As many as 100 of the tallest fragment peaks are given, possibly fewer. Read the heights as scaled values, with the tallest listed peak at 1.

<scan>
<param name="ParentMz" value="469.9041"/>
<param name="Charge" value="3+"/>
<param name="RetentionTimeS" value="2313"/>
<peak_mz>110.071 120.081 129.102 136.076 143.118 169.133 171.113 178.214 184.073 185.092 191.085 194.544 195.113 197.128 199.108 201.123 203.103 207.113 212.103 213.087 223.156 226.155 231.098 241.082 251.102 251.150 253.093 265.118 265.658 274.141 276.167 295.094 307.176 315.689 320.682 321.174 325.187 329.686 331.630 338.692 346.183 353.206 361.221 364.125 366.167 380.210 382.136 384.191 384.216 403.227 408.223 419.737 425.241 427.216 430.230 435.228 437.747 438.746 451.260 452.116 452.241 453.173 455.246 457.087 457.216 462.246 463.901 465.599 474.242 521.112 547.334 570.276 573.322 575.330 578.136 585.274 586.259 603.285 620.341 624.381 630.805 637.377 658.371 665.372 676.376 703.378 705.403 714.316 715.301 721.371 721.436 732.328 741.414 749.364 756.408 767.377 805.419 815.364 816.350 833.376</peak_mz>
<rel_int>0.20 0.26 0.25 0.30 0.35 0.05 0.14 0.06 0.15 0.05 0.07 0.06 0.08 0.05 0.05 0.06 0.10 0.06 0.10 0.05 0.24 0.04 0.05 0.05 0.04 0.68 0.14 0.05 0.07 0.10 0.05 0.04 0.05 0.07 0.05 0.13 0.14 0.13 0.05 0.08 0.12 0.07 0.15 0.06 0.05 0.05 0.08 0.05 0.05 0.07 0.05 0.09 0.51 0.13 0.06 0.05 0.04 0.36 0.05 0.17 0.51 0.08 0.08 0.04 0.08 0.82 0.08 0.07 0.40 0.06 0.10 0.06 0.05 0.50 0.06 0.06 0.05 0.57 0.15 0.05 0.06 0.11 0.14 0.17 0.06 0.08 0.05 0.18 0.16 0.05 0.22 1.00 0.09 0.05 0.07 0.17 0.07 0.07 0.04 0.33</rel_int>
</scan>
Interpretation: HLPNLTEEQRNG 0.99
Molecular formula: C58H94N20O21; Precursor error: +0.2 ppm; Explained intensity: 47%; Cleavages seen: 7 of 11; Protein match: Immunoglobulin G-binding protein A (spa, P38507); Observed mass: 1406.690 Da; Residues whose order the peaks leave open: H1-L2, P3-N4, R10-G12
Assignments: 346.183: y3; 474.242: y4; 603.285: y5; 732.328: y6; 833.376: y7; 251.150: b2; 462.246: b4; 575.330: b5; 676.376: b6; 338.692: b6^2+; 805.419: b7; 457.216: y4-NH3; 585.274: y5-H2O; 586.259: y5-NH3; 714.316: y6-H2O; 715.301: y6-NH3; 815.364: y7-H2O; 816.350: y7-NH3; 570.276: y10-H2O^2+; 658.371: b6-H2O; 329.686: b6-H2O^2+; 223.156: a2; 547.334: a5; 463.901: prec-H2O^3+; 203.103: int(TE-CO); 212.103: int(PN); 213.087: int(TE-H2O); 231.098: int(TE); 325.187: int(LPN); 110.071: Imm-H

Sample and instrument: Taxonomy: Homo sapiens. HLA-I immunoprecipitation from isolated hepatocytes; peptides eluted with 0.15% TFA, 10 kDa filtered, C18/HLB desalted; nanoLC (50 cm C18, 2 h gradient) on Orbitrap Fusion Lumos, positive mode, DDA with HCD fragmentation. No protease was added before measurement. Acquired on Orbitrap Fusion Lumos with HCD.